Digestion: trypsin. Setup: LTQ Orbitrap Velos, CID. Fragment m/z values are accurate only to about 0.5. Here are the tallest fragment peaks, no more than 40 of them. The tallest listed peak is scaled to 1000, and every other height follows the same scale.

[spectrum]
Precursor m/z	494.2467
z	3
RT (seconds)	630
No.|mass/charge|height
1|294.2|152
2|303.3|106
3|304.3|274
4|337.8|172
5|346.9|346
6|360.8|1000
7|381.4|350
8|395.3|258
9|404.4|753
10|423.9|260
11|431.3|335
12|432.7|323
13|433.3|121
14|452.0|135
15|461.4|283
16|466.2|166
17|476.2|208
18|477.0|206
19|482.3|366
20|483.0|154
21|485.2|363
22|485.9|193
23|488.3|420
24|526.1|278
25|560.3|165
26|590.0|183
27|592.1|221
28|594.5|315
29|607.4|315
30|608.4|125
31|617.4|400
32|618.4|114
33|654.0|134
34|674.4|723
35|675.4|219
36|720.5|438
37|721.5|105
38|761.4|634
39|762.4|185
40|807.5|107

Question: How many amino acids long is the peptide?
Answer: Number of residues: 13.

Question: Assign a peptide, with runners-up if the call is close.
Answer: {"HRPSELSGGEQQR": 0.99}

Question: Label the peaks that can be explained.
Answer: 294.2 is b2, 303.3 is y2, 304.3 is b5^2+, 337.8 is y6^2+, 360.8 is b6^2+, 381.4 is y7^2+, 395.3 is b7-18^2+, 404.4 is b7^2+, 423.9 is b8-18^2+, 431.3 is y3, 432.7 is b8^2+, 461.4 is b9^2+, 488.3 is p-18^3+, 526.1 is b10^2+, 560.3 is y4, 590.0 is b11^2+, 594.5 is y11^2+, 607.4 is b5, 608.4 is b5 isotope, 617.4 is y5, 618.4 is y5 isotope, 654.0 is b12^2+, 674.4 is y6, 675.4 is y6 isotope, 720.5 is b6, 721.5 is b6 isotope, 761.4 is y7, 762.4 is y7 isotope, 807.5 is b7

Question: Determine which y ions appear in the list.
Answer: y2, y3, y4, y5, y6, y7 and y11.

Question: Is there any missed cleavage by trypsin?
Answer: No site was missed.

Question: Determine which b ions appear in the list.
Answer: b2, b5, b6, b7, b8, b9, b10, b11 and b12.